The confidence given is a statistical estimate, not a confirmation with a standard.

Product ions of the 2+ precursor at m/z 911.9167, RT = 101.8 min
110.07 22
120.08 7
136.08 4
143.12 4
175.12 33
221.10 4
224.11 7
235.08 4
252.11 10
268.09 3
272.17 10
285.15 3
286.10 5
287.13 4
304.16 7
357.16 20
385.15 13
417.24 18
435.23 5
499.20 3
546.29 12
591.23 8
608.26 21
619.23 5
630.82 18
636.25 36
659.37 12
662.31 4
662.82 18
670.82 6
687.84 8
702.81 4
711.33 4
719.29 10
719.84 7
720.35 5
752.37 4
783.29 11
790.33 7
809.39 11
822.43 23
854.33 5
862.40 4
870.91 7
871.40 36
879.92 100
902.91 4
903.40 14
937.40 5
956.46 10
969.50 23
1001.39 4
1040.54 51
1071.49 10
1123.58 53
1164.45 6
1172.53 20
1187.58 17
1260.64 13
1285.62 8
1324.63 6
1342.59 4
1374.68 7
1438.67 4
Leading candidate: C[+39.9949]AGINHM[+15.9949]AFYLELER (prob. 0.70)
Observed mass: 1821.819 Da
Matched peaks: 879.92 is prec-CH4SO++, 1123.58 is y9-CH4SO+, 1040.54 is y8+, 636.25 is b6+, 175.12 is y1+, 822.43 is y6+, 969.50 is y7+, 110.07 is imm(H), 608.26 is a6+, 357.16 is a4+, 630.82 is y10-CH4SO++, 417.24 is y3+, 662.82 is y10++, 1187.58 is y9+, 903.40 is prec-NH3++, 1260.64 is y10-CH4SO+, 385.15 is b4+, 659.37 is y5+, 546.29 is y4+, 783.29 is b7+, 719.29 is b7-CH4SO+, 252.11 is internal-NH, 687.84 is y11-CH4SO++, 719.84 is y11++, 304.16 is y2+, 224.11 is internal-NH-CO, 1374.68 is y11-CH4SO+, 790.33 is b8-CH4SO+, 120.08 is imm(F), 1324.63 is y10+, 1164.45 is b10+, 854.33 is b8+, 619.23 is b6-NH3+, 937.40 is b9-CH4SO+, 136.08 is imm(Y), 1001.39 is b9+, 1342.59 is b12-CH4SO+, 1438.67 is y11+, 902.91 is prec-H2O++, 711.33 is y11-NH3++, 287.13 is y2-NH3+, 499.20 is b5+, 285.15 is internal-GIN

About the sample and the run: The protease here was trypsin. The peptides were measured on Q Exactive HF.